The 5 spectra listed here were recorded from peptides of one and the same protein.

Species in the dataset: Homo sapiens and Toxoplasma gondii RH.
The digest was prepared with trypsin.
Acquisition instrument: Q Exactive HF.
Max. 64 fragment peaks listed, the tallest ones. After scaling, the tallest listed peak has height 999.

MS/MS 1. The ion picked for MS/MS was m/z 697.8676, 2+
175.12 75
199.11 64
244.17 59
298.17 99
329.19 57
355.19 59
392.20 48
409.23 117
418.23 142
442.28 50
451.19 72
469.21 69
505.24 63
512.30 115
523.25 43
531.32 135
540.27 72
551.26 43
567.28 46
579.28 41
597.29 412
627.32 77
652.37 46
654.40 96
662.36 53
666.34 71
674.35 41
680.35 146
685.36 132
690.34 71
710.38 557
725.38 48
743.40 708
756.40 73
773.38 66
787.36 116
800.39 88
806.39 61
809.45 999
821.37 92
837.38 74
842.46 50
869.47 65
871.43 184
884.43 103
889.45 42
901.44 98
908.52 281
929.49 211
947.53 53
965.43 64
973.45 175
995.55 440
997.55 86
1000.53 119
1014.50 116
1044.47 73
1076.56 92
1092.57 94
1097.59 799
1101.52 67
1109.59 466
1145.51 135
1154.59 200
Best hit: EGVNSVVIGMPHR
Estimated probability: 0.99
Next best: n/a
Peak identities: 809.45 -> y7, 710.38 -> y6, 1109.59 -> y10, 995.55 -> y9, 597.29 -> y5, 908.52 -> y8, 685.36 -> b7, 409.23 -> y3, 1092.57 -> y10-NH3, 175.12 -> y1, 540.27 -> y4, 469.21 -> b5-H2O, 392.20 -> y3-NH3, 523.25 -> y4-NH3
Looks chimeric with: TPVPASVPDLPSSK/2 at m/z 697.88, with 199.11 -> b2, 418.23 -> y4, 531.32 -> y5, 652.37 -> b7, 743.40 -> y7, 842.46 -> y8, 929.49 -> y9, 1000.53 -> y10, 1097.59 -> y11

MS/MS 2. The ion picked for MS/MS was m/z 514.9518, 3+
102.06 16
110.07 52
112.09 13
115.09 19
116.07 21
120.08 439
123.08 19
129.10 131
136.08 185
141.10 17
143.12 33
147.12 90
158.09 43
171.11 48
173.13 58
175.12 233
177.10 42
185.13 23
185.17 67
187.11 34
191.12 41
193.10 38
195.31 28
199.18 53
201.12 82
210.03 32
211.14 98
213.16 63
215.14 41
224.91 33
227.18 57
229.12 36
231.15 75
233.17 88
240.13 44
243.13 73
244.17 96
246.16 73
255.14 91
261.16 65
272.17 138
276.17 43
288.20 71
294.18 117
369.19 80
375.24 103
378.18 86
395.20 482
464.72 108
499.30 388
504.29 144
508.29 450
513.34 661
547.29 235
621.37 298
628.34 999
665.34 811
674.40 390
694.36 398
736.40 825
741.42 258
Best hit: FKGDVFIDLIGYR
Estimated probability: 0.99
Next best: n/a
Peak identities: 736.40 -> y6, 395.20 -> y3, 508.29 -> y4, 120.08 -> immonium F, 694.36 -> b6, 621.37 -> y5, 547.29 -> b5, 175.12 -> y1, 136.08 -> immonium Y, 378.18 -> y3-NH3, 158.09 -> y1-NH3, 276.17 -> b2, 112.09 -> immonium R-NH3

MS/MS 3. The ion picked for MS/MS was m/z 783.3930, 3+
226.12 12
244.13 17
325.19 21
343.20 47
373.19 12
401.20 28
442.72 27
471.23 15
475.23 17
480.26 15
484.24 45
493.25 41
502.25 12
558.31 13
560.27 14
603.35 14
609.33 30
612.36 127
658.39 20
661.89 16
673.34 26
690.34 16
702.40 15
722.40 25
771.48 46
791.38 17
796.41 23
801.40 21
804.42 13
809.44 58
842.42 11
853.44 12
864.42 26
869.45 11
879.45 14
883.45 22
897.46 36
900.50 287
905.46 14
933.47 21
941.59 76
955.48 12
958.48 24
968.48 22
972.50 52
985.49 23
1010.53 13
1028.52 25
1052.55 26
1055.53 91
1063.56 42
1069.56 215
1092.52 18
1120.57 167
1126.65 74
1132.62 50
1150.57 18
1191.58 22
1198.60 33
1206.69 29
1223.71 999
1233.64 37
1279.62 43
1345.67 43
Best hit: HAVLHDQTTFEPYSIFDSLK
Estimated probability: 0.99
Next best: n/a
Peak identities: 1069.56 -> y9, 809.44 -> y7, 972.50 -> y8, 1345.67 -> y11, 1279.62 -> b11, 493.25 -> b9-H2O++, 1198.60 -> y10, 609.33 -> y5, 401.20 -> b7++, 442.72 -> b8-H2O++, 673.34 -> b6, 985.49 -> b9-H2O, 801.40 -> b7, 1150.57 -> b10, 1092.52 -> b19-H2O++, 558.31 -> b5, 955.48 -> y8-NH3, 502.25 -> b9++

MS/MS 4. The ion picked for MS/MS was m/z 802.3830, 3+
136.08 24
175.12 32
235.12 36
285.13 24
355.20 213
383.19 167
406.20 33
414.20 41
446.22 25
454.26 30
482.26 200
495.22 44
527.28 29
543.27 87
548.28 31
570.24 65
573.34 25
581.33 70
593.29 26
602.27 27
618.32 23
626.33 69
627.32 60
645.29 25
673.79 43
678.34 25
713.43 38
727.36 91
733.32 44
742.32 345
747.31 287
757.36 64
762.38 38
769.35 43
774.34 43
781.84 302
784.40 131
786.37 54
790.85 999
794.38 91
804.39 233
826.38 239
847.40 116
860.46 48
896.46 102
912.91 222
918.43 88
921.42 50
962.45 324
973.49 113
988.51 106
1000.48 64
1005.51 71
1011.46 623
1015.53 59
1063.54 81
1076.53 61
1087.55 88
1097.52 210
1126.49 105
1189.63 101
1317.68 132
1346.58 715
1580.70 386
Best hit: [Gln->pyro-Glu]-QTGIVVMLPHGYDGQGPEHSSGR
Estimated probability: 0.99
Next best: n/a
Peak identities: 790.85 -> y15++, 1346.58 -> y13, 1011.46 -> y10, 1580.70 -> y15, 742.32 -> y14++, 962.45 -> y18++, 781.84 -> y15-H2O++, 826.38 -> y8, 912.91 -> y17++, 355.20 -> a4, 482.26 -> b5, 383.19 -> b4, 847.40 -> y16++, 1126.49 -> y11, 543.27 -> y5, 581.33 -> b6, 570.24 -> internal PHGYD, 1000.48 -> b19++, 733.32 -> y14-H2O++, 673.79 -> y13++, 769.35 -> y7, 235.12 -> internal PH, 406.20 -> y4, 175.12 -> y1, 454.26 -> a5, 136.08 -> immonium Y

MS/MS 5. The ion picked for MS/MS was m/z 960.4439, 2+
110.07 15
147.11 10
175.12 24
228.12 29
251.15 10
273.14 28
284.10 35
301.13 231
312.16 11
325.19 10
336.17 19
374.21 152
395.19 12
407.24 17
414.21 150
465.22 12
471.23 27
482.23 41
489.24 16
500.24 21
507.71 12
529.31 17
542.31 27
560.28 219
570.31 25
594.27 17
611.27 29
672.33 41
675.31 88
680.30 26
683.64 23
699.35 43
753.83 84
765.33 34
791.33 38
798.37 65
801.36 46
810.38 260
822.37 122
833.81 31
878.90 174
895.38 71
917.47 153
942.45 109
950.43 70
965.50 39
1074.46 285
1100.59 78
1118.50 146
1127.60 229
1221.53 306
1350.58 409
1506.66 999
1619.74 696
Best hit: YHLGVEFDHFDADAQR
Estimated probability: 0.99
Next best: n/a
Peak identities: 1506.66 -> y13, 1619.74 -> y14, 1350.58 -> y11, 1221.53 -> y10, 1074.46 -> y9, 810.38 -> y14++, 301.13 -> b2, 560.28 -> y5, 878.90 -> y15++, 374.21 -> y3, 414.21 -> b3, 822.37 -> y7, 675.31 -> y6, 753.83 -> y13++, 699.35 -> b6, 611.27 -> y10++, 273.14 -> a2, 471.23 -> b4, 542.31 -> a5, 570.31 -> b5, 175.12 -> y1, 407.24 -> internal HLGV, 489.24 -> y4, 110.07 -> immonium H, 251.15 -> internal HL

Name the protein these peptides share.
2-oxoglutarate dehydrogenase, mitochondrial (BN1205_103920, A0A125YTY5, Toxoplasma gondii).

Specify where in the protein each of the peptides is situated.
EGVNSVVIGMPHR (369-381), YHLGVEFDHFDADAQR (421-436), FKGDVFIDLIGYR (569-581), HAVLHDQTTFEPYSIFDSLK (758-777), QTGIVVMLPHGYDGQGPEHSSGR (844-866).

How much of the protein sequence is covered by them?
85 of the 1116 residues, or 8%.